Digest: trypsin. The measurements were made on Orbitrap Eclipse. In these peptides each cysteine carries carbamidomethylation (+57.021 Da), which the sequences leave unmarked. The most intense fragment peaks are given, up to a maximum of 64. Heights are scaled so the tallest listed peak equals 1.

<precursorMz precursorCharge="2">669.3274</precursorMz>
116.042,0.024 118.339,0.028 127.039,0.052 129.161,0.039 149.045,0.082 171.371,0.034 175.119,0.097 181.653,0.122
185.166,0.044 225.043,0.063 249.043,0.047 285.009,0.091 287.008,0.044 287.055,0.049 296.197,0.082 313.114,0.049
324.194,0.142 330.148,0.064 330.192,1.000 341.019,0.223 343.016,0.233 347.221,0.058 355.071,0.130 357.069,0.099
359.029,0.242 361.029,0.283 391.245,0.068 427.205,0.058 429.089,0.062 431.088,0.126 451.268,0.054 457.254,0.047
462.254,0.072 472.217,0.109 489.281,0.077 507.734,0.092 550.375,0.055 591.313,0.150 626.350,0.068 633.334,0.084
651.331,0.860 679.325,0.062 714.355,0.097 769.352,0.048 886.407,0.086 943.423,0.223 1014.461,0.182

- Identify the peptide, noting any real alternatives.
  [-17.0265]-QVIAGGDSTVHDR - 99%

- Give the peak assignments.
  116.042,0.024[n/a] 118.339,0.028[n/a] 127.039,0.052[n/a] 129.161,0.039[n/a] 149.045,0.082[n/a] 171.371,0.034[n/a] 175.119,0.097[y1] 181.653,0.122[n/a]
185.166,0.044[n/a] 225.043,0.063[n/a] 249.043,0.047[n/a] 285.009,0.091[n/a] 287.008,0.044[n/a] 287.055,0.049[n/a] 296.197,0.082[a3] 313.114,0.049[n/a]
324.194,0.142[b3] 330.148,0.064[n/a] 330.192,1.000[n/a] 341.019,0.223[n/a] 343.016,0.233[n/a] 347.221,0.058[n/a] 355.071,0.130[n/a] 357.069,0.099[n/a]
359.029,0.242[n/a] 361.029,0.283[n/a] 391.245,0.068[n/a] 427.205,0.058[y3] 429.089,0.062[n/a] 431.088,0.126[n/a] 451.268,0.054[n/a] 457.254,0.047[n/a]
462.254,0.072[n/a] 472.217,0.109[y9(2+)] 489.281,0.077[n/a] 507.734,0.092[y10(2+)] 550.375,0.055[n/a] 591.313,0.150[n/a] 626.350,0.068[n/a] 633.334,0.084[n/a]
651.331,0.860[n/a] 679.325,0.062[n/a] 714.355,0.097[y6] 769.352,0.048[n/a] 886.407,0.086[y8] 943.423,0.223[y9] 1014.461,0.182[y10]

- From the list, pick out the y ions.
  y1, y3, y6, y8, y9 and y10.

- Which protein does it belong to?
  Conserved protein (Rv1513, P71792), residues 170 to 182.

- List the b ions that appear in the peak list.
  b3.